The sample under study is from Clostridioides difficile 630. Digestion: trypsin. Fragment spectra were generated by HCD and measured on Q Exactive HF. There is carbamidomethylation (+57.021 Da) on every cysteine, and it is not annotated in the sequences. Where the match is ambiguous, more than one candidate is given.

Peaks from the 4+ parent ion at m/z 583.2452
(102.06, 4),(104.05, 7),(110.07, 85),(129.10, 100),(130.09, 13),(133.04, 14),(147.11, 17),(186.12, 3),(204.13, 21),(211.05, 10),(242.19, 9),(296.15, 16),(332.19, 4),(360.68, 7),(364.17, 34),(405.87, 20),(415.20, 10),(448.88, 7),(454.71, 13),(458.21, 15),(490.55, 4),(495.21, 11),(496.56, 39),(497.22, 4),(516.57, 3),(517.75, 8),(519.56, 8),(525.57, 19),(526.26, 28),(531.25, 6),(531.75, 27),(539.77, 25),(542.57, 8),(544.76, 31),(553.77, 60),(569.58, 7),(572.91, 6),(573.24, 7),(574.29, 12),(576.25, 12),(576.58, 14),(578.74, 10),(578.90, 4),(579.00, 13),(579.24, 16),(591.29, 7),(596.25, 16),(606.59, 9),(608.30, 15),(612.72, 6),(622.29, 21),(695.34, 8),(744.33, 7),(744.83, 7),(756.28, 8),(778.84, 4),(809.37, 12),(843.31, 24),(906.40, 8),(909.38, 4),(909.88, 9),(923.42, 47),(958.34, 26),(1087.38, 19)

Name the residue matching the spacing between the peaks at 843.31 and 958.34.
The spacing comes out at 115.03. That corresponds to aspartate (D), residue mass 115.03.

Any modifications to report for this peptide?
No, there is none to report.

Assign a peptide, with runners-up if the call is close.
- RYRDESTPTHEDSCTMCGK (high)

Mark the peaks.
imm E at 102.06, imm M at 104.05, imm H at 110.07, y1-H2O at 129.10, y1-NH3 at 130.09, imm C(cam) at 133.04, y1 at 147.11, y2-H2O at 186.12, y2 at 204.13, b4++ at 296.15, b5++ at 360.68, y3 at 364.17, b10+++ at 415.20, b7++ at 454.71, b11+++ at 458.21, y4 at 495.21, b12+++ at 496.56, b13+++ at 525.57, b9-H2O++ at 544.76, b9++ at 553.77, parent-H2O++++ at 578.74, b14+++ at 578.90, parent-NH3++++ at 579.00, parent-NH3++++ isotope at 579.24, b4 at 591.29, y5 at 596.25, y10++ at 612.72, b10++ at 622.29, b12++ at 744.33, b12++ isotope at 744.83, y6 at 756.28, b13-H2O++ at 778.84, y7 at 843.31, b15-H2O++ at 909.38, b15-NH3++ at 909.88, y8 at 958.34, y9 at 1087.38
Probable second peptide in the scan: IKNNSFENAK [z=2] - b2 at 242.19, y3 at 332.19, y5 at 608.30, y6 at 695.34, y8 at 923.42